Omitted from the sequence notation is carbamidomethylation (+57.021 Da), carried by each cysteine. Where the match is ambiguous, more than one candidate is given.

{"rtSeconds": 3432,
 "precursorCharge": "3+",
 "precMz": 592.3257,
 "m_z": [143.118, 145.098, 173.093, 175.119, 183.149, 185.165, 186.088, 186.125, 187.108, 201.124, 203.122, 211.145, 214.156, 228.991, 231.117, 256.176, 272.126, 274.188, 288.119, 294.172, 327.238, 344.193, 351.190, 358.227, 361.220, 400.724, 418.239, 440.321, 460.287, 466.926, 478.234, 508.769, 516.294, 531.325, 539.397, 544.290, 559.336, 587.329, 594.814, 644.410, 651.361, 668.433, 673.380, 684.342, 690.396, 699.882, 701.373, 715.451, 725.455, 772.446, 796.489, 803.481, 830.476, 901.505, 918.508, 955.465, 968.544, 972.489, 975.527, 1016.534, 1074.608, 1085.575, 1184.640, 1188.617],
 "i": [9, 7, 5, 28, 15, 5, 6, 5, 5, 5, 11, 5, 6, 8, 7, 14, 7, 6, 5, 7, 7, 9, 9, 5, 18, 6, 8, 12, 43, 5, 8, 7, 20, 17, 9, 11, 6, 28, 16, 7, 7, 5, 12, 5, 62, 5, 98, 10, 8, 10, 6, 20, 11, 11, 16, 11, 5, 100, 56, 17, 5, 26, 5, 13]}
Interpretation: RVPYANVGDLVMVSVR - 0.99
Mods: none; Chemical formula: C78H131N23O22S; Mass error: -0.4 ppm; Bonds covered: 13 of 15; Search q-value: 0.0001; Measured neutral mass: 1773.955 Da; Stretches of unproven order: R1-V2, P3-Y4
Fragment annotation: 175.119 is y1 +R, 274.188 is y2 +V, 361.220 is y3 +S, 460.287 is y4 +V, 690.396 is y6 +VM, 803.481 is y7 +L, 918.508 is y8 +D, 975.527 is y9 +G, 1074.608 is y10 +V, 256.176 is b2 +RV, 516.294 is b4 +PY, 587.329 is b5 +A, 294.172 is b5^2, 701.373 is b6 +N, 351.190 is b6^2, 400.724 is b7^2 +V, 972.489 is b9 +GD, 1085.575 is b10 +L, 1184.640 is b11 +V, 344.193 is y3-NH3, 684.342 is b6-NH3, 955.465 is b9-NH3, 478.234 is b9-NH3^2, 559.336 is a5, 673.380 is a6, 186.088 is int. AN, 187.108 is int. VS, 203.122 is int. VM-CO, 231.117 is int. VM, 272.126 is int. VGD

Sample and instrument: Conditions of this sample: organism: Metallosphaera javensis; material: whole cells; treatment: none (host monoculture). Enzymatic digestion was performed using trypsin. These are HCD spectra acquired on Orbitrap Exploris 480.